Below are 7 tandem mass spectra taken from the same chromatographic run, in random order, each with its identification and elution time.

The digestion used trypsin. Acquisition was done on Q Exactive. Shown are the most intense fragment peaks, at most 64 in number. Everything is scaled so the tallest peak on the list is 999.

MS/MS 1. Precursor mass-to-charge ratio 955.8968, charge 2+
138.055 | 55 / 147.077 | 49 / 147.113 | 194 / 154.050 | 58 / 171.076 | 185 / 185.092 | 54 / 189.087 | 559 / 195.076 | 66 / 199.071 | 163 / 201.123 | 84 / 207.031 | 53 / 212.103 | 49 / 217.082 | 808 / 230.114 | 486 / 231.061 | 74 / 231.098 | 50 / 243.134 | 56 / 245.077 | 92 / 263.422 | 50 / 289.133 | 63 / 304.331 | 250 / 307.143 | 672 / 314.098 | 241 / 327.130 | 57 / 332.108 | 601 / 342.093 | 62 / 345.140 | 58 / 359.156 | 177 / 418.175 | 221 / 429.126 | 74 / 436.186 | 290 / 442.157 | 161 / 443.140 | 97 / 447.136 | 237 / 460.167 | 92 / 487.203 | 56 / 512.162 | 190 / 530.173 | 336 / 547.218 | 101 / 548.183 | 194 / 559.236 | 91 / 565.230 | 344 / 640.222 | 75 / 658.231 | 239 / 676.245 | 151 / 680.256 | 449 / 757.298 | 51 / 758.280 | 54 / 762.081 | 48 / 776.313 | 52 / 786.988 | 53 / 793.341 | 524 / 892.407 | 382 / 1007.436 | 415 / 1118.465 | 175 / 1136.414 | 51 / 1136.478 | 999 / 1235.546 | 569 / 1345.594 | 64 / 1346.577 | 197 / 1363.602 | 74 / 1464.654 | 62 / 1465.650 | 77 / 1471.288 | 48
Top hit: SEDDTQVEDVLDEEC(cam)K
Match confidence: very strong, 99%
Peaks accounted for: [(147.113, "y(1)"), (307.143, "y(2)"), (436.186, "y(3)"), (565.230, "y(4)"), (680.256, "y(5)"), (793.341, "y(6)"), (892.407, "y(7)"), (1007.436, "y(8)"), (1136.478, "y(9)"), (1235.546, "y(10)"), (1363.602, "y(11)"), (1464.654, "y(12)"), (217.082, "b(2)"), (332.108, "b(3)"), (447.136, "b(4)"), (548.183, "b(5)"), (676.245, "b(6)"), (289.133, "y(2)-H2O"), (418.175, "y(3)-H2O"), (547.218, "y(4)-H2O"), (776.313, "y(6)-NH3"), (1345.594, "y(11)-H2O"), (199.071, "b(2)-H2O"), (314.098, "b(3)-H2O"), (429.126, "b(4)-H2O"), (530.173, "b(5)-H2O"), (658.231, "b(6)-H2O"), (757.298, "b(7)-H2O"), (758.280, "b(7)-NH3"), (189.087, "a(2)"), (212.103, "internal-TQ-H2O"), (230.114, "internal-TQ"), (231.061, "internal-DD"), (245.077, "internal-ED"), (327.130, "internal-DTQ-H2O"), (345.140, "internal-DTQ"), (460.167, "internal-DDTQ"), (487.203, "internal-LDEE"), (1465.650, "y(12) M+1")]
Retention time: 62.2 min

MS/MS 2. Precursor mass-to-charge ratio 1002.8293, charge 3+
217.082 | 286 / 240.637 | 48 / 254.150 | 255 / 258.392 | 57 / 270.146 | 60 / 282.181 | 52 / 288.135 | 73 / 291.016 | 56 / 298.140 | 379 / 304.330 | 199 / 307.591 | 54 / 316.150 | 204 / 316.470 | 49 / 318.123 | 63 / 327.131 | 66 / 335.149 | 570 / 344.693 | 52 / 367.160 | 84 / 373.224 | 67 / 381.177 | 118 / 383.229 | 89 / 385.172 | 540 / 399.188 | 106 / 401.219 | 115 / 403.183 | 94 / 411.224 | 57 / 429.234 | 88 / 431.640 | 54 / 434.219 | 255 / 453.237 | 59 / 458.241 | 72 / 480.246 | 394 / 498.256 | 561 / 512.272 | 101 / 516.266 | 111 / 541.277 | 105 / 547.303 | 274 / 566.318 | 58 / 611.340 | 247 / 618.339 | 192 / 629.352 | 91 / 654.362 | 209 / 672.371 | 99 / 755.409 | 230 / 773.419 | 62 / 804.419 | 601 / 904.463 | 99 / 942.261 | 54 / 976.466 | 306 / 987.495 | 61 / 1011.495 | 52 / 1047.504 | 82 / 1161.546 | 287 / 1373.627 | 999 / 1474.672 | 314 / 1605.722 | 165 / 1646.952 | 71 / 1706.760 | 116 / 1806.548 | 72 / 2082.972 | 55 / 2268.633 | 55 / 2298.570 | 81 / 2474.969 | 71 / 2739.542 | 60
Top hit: DTVSLLPGVFGTLTMTPDNAGDWALVC(cam)R
Match confidence: very strong, 99%
Peaks accounted for: [(335.149, "y(2)"), (434.219, "y(3)"), (547.303, "y(4)"), (618.339, "y(5)"), (804.419, "y(6)"), (976.466, "y(8)"), (1047.504, "y(9)"), (1161.546, "y(10)"), (1373.627, "y(12)"), (1474.672, "y(13)"), (1605.722, "y(14)"), (1706.760, "y(15)"), (217.082, "b(2)"), (316.150, "b(3)"), (403.183, "b(4)"), (516.266, "b(5)"), (629.352, "b(6)"), (318.123, "y(2)-NH3"), (298.140, "b(3)-H2O"), (385.172, "b(4)-H2O"), (498.256, "b(5)-H2O"), (611.340, "b(6)-H2O"), (254.150, "internal-PGV"), (327.131, "internal-PDN"), (401.219, "internal-PGVF"), (458.241, "internal-PGVFG")]
Retention time: 116.3 min

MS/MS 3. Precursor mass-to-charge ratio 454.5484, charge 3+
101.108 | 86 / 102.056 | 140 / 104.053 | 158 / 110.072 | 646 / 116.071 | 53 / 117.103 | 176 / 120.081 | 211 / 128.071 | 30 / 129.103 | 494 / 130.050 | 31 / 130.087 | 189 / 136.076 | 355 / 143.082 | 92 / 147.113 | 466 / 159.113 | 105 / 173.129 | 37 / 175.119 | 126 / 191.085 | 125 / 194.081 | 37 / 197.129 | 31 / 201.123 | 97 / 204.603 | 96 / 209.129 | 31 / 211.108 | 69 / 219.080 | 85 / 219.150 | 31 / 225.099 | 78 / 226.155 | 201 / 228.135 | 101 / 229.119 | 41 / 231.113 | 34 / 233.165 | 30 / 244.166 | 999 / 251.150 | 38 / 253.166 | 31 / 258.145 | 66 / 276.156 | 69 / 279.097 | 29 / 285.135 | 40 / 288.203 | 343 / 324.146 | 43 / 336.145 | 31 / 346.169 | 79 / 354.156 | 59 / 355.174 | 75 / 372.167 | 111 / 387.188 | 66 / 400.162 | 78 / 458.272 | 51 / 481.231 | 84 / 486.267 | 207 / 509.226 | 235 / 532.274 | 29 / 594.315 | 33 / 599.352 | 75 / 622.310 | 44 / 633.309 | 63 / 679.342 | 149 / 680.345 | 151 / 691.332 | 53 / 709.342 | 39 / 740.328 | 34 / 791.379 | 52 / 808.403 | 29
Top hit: HSFHISMYDPK
Match confidence: very strong, 99%
Peaks accounted for: [(147.113, "y(1)"), (244.166, "y(2)"), (740.328, "y(6)"), (225.099, "b(2)"), (372.167, "b(3)"), (509.226, "b(4)"), (622.310, "b(5)"), (709.342, "b(6)"), (355.174, "b(6) 2+"), (129.103, "y(1)-H2O"), (130.087, "y(1)-NH3"), (226.155, "y(2)-H2O"), (354.156, "b(3)-H2O"), (691.332, "b(6)-H2O"), (346.169, "b(6)-H2O 2+"), (481.231, "a(4)"), (594.315, "a(5)"), (173.129, "internal-IS-CO"), (191.085, "internal-SM-CO"), (201.123, "internal-IS"), (219.080, "internal-SM"), (251.150, "internal-HI"), (279.097, "internal-YD"), (285.135, "internal-FH"), (101.108, "K immonium"), (104.053, "M immonium"), (110.072, "H immonium"), (120.081, "F immonium"), (136.076, "Y immonium")]
Retention time: 49.9 min

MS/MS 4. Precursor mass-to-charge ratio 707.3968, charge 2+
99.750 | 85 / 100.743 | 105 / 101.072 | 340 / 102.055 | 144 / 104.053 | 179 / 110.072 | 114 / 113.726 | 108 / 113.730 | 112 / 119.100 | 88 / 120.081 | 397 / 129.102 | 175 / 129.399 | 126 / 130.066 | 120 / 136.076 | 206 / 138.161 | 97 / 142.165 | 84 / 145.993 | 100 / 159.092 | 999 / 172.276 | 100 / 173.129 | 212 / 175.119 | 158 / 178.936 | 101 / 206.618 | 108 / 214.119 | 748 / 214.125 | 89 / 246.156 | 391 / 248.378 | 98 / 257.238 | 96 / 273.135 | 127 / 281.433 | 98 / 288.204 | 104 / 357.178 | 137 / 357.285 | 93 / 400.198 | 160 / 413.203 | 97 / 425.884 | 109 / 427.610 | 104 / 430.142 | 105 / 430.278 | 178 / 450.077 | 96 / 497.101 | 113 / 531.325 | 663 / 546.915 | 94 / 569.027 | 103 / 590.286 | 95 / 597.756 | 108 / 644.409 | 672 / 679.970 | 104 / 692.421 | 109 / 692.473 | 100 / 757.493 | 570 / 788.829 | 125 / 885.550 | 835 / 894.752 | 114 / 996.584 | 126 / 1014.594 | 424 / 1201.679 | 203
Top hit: VNWEQLLTAIAR
Match confidence: very strong, 99%
Peaks accounted for: [(175.119, "y(1)"), (246.156, "y(2)"), (430.278, "y(4)"), (531.325, "y(5)"), (644.409, "y(6)"), (757.493, "y(7)"), (885.550, "y(8)"), (1014.594, "y(9)"), (214.119, "b(2)"), (400.198, "b(3)"), (996.584, "y(9)-H2O"), (101.072, "Q immonium"), (102.055, "E immonium"), (159.092, "W immonium")]
Retention time: 109.4 min

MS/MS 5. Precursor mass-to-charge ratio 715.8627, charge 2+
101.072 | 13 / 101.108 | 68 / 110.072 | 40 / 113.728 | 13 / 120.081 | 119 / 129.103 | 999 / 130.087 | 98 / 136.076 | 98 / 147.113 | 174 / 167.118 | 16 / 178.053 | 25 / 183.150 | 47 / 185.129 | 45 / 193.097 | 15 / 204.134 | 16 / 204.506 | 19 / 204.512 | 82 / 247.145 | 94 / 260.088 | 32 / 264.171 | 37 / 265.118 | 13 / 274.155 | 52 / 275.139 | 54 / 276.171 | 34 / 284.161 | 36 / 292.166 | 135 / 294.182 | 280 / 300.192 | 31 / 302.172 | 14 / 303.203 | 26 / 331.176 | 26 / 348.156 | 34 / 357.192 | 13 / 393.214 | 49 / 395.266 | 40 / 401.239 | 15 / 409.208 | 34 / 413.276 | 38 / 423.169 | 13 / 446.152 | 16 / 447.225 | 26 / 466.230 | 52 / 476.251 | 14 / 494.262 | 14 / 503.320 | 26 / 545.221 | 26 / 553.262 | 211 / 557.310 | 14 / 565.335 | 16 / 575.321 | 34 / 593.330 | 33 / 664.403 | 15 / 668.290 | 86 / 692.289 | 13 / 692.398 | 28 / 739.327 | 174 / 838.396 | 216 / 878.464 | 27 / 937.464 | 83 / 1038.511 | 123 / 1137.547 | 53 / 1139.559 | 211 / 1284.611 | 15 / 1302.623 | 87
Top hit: KYTTVVADSGDFK
Match confidence: very strong, 99%
Peaks accounted for: [(147.113, "y(1)"), (294.182, "y(2)"), (409.208, "y(3)"), (466.230, "y(4)"), (553.262, "y(5)"), (668.290, "y(6)"), (739.327, "y(7)"), (838.396, "y(8)"), (937.464, "y(9)"), (1038.511, "y(10)"), (1139.559, "y(11)"), (1302.623, "y(12)"), (292.166, "b(2)"), (393.214, "b(3)"), (494.262, "b(4)"), (593.330, "b(5)"), (692.398, "b(6)"), (878.464, "b(8)"), (1137.547, "b(11)"), (1284.611, "b(12)"), (129.103, "y(1)-H2O"), (130.087, "y(1)-NH3"), (276.171, "y(2)-H2O"), (274.155, "b(2)-H2O"), (275.139, "b(2)-NH3"), (476.251, "b(4)-H2O"), (575.321, "b(5)-H2O"), (101.108, "a(1)"), (264.171, "a(2)"), (565.335, "a(5)"), (664.403, "a(6)"), (260.088, "internal-DSG"), (265.118, "internal-YT"), (284.161, "internal-TTV-H2O"), (300.192, "internal-TVV"), (302.172, "internal-TTV"), (401.239, "internal-TTVV"), (120.081, "F immonium"), (136.076, "Y immonium")]
Retention time: 45.4 min

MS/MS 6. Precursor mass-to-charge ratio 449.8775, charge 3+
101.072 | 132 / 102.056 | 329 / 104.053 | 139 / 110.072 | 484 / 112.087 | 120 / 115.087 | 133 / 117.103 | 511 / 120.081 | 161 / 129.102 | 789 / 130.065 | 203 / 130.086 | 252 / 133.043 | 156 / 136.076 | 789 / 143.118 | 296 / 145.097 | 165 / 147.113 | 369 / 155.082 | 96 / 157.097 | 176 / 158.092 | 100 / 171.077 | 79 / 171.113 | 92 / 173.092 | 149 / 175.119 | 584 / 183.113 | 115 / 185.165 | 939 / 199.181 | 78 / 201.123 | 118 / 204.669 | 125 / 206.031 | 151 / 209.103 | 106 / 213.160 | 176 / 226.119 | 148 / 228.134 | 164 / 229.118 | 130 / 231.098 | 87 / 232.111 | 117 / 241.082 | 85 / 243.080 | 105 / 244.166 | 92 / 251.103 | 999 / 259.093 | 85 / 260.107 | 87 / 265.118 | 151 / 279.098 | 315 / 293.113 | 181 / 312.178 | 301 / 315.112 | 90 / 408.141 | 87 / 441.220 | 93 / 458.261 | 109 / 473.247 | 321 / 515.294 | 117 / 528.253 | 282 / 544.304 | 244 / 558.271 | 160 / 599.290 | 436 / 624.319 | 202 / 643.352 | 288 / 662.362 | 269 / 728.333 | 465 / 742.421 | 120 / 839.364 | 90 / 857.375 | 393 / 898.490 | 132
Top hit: VLDYEEASEHR
Match confidence: very strong, 99%
Peaks accounted for: [(175.119, "y(1)"), (312.178, "y(2)"), (441.220, "y(3)"), (528.253, "y(4)"), (599.290, "y(5)"), (728.333, "y(6)"), (857.375, "y(7)"), (213.160, "b(2)"), (158.092, "y(1)-NH3"), (839.364, "y(7)-H2O"), (185.165, "a(2)"), (408.141, "internal-DYE"), (102.056, "E immonium"), (110.072, "H immonium"), (112.087, "R-NH3 immonium"), (136.076, "Y immonium")]
Retention time: 38.5 min

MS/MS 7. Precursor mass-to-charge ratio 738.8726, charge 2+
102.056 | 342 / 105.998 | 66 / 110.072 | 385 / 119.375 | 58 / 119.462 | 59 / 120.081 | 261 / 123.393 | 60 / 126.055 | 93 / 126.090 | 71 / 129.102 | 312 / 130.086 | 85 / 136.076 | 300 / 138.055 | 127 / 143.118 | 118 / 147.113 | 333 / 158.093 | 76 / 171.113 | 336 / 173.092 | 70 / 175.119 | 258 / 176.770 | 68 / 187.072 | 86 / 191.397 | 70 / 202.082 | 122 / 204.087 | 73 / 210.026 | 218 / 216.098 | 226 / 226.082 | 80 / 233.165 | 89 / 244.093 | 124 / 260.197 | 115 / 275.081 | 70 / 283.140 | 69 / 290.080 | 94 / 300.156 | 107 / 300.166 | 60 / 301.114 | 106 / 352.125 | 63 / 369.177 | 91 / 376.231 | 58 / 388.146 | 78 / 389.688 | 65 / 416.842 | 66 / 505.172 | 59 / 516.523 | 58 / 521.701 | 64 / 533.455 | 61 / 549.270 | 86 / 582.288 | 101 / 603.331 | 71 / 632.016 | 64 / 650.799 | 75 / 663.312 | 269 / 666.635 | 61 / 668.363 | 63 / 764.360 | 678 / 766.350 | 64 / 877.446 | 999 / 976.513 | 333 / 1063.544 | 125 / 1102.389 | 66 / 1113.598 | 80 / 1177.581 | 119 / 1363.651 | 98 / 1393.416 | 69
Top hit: IGENSVITNC(cam)ELK
Match confidence: very strong, 99%
Peaks accounted for: [(147.113, "y(1)"), (260.197, "y(2)"), (549.270, "y(4)"), (663.312, "y(5)"), (764.360, "y(6)"), (877.446, "y(7)"), (976.513, "y(8)"), (1063.544, "y(9)"), (1177.581, "y(10)"), (1363.651, "y(12)"), (171.113, "b(2)"), (300.156, "b(3)"), (129.102, "y(1)-H2O"), (130.086, "y(1)-NH3"), (582.288, "b(6)-H2O"), (143.118, "a(2)"), (187.072, "internal-GE"), (202.082, "internal-NS"), (216.098, "internal-TN"), (226.082, "internal-EN-H2O"), (244.093, "internal-EN"), (275.081, "internal-NC(cam)"), (290.080, "internal-C(cam)E"), (301.114, "internal-GEN"), (388.146, "internal-GENS"), (505.172, "internal-TNC(cam)E"), (102.056, "E immonium")]
Retention time: 53.6 min